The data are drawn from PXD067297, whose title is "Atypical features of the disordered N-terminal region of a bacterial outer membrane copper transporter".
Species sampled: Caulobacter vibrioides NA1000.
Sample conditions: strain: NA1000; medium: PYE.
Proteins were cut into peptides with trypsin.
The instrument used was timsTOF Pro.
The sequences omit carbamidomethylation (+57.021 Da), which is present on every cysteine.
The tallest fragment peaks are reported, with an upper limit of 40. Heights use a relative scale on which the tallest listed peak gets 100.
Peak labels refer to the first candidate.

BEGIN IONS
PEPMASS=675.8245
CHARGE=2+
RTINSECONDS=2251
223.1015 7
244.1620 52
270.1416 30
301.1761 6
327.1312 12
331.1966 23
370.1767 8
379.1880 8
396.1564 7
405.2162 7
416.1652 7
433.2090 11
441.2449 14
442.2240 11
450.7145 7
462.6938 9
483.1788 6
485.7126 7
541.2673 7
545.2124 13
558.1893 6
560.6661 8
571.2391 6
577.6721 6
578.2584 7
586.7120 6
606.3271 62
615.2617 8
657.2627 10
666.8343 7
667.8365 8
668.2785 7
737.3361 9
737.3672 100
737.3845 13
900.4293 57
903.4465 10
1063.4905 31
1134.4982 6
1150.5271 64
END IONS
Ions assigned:
- 244.1620: y2 +PK
- 331.1966: y3 +S
- 606.3271: y5 +FQ
- 737.3672: y6 +M
- 900.4293: y7 +Y
- 450.7145: y7(2+)
- 1063.4905: y8 +Y
- 1150.5271: y9 +S
- 441.2449: y4-H2O
- 442.2240: y4-NH3
- 270.1416: b3-H2O
- 433.2090: b4-H2O
- 327.1312: internal YY
Putative IDs:
  SLSYYMFQSPK 0.99
Elemental formula: C63H91N13O18S
Calculated monoisotopic mass: 1349.6326 Da
Precursor mass error: +1.4 ppm
Bonds covered: 7 of 10
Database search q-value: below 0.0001
Protein: Lysine--tRNA ligase (lysS, B8GXH3)
Species: Caulobacter vibrioides
Observed mass: 1349.634 Da
Specificity: one end was not made by the enzyme